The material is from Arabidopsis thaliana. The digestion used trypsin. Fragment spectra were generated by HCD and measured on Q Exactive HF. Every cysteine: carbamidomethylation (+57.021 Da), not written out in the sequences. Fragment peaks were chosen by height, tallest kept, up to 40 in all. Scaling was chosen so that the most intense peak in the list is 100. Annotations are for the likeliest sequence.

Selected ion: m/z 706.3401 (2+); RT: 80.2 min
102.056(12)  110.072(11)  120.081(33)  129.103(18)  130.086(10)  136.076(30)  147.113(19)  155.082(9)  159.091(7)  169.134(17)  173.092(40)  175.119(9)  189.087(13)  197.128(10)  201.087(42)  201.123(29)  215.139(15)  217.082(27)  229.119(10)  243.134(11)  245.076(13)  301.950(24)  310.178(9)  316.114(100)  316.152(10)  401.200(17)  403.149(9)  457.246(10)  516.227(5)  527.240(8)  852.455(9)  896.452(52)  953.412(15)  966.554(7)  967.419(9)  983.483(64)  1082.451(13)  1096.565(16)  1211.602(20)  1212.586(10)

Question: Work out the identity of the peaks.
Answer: immonium E at 102.056, immonium F at 120.081, y(1)-H2O at 129.103, y(1)-NH3 at 130.086, immonium Y at 136.076, y(1) at 147.113, a(2) at 173.092, b(2) at 201.087, internal IS at 201.123, internal ED-CO at 217.082, internal DI at 229.119, internal ED at 245.076, y(2) at 310.178, b(3) at 316.114, internal DIS at 316.152, y(3) at 457.246, b(5) at 516.227, y(7) at 896.452, y(8) at 983.483, y(9) at 1096.565, y(10) at 1211.602

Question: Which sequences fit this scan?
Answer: AEDISPDNLFYK
ID confidence: near certain

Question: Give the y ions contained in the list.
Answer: y1, y2, y3, y7, y8, y9 and y10.

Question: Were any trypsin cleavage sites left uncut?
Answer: No.

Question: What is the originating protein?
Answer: tRNA ligase 1 (RNL, Q0WL81), residues 453 to 464 (not unique: other genes encoding it, 3).

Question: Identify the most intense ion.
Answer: The identity of the m/z 316.114 peak is b(3): the first 3 residues (AED), charge 1+.